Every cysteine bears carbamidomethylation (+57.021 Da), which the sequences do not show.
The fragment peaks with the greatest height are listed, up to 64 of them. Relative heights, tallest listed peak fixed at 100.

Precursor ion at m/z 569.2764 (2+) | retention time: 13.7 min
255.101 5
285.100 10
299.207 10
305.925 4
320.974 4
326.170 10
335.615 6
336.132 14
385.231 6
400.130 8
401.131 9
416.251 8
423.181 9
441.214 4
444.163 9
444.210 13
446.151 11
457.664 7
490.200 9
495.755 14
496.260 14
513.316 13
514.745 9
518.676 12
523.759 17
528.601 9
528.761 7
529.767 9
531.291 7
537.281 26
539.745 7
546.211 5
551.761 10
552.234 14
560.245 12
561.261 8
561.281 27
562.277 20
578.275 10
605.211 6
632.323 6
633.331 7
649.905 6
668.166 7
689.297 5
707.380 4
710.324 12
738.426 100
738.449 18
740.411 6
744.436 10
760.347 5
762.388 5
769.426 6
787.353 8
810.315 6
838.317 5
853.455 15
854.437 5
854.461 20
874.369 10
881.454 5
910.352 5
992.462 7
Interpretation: M[Oxidation]HDPQQPIR
Estimated probability: 0.99
Alternatives: none
Modifications: oxidation on M1
Mass error: -1.3 ppm
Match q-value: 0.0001
Protein: Ribonuclease BN (CCNA_01916, A0A0H3CAM7)
Species: Caulobacter vibrioides
Measured neutral mass: 1136.538 Da
Peak assignments:
513.32: y4
738.43: y6
853.46: y7
495.76: y8²⁺
285.10: b2
400.13: b3
336.13: b3-CH4SO
689.30: b6-CH4SO
537.28: parent-CH4SO²⁺
496.26: y8²⁺ M+1

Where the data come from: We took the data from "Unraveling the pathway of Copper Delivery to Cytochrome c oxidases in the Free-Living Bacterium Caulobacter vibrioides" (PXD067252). The sample was obtained from Caulobacter vibrioides NA1000. Recorded for this sample: strain: NA1000; material: whole cells. Protease used: trypsin. Acquired on timsTOF Pro.